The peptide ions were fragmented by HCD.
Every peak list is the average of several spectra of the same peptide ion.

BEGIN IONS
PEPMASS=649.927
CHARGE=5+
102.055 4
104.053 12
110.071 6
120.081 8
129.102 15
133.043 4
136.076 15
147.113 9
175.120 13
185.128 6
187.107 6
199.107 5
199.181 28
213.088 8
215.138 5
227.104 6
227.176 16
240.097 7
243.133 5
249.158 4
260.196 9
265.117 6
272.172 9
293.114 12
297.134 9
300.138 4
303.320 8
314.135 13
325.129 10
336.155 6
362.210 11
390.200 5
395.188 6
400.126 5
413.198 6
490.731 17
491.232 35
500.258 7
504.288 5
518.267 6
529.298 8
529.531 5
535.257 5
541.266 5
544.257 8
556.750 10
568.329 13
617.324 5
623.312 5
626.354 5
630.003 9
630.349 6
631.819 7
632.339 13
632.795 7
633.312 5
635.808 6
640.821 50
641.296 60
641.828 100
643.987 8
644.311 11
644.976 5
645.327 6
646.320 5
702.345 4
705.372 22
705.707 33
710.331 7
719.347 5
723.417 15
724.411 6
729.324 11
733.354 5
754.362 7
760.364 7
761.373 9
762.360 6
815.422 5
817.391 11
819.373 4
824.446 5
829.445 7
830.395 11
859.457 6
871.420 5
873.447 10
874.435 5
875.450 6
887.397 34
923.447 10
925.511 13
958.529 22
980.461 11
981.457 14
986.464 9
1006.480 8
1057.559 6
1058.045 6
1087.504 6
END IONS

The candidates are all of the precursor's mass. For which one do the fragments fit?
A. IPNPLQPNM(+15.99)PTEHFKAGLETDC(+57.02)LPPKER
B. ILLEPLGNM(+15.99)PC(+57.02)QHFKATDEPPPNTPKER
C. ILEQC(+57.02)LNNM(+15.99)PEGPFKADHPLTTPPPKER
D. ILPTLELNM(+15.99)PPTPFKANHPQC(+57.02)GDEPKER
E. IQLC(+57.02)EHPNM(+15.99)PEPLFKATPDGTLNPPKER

Answer: C
Looking at matched b and y ions, we get 5 for A, 7 for B, 17 for C, 5 for D and 6 for E.

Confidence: 99%
Peak identities:
ion	m/z
y1	175.12
y4	529.30
y5	626.35
y6	723.42
y6++	362.21
y7	824.45
y8	925.51
y10++	568.33
y17+++	630.00
y19++	1057.56
y19+++	705.37
y20+++	754.36
y22+++	830.40
b2	227.18
b5	644.31
b7	871.42
b26+++	981.46
a2	199.18
precursor-H2O^5	646.32
imm E	102.06
imm M	104.05
imm H	110.07
imm F	120.08
imm C(cam)	133.04
y19+++ isotope	705.71
y6 isotope	724.41
y19++ isotope	1058.05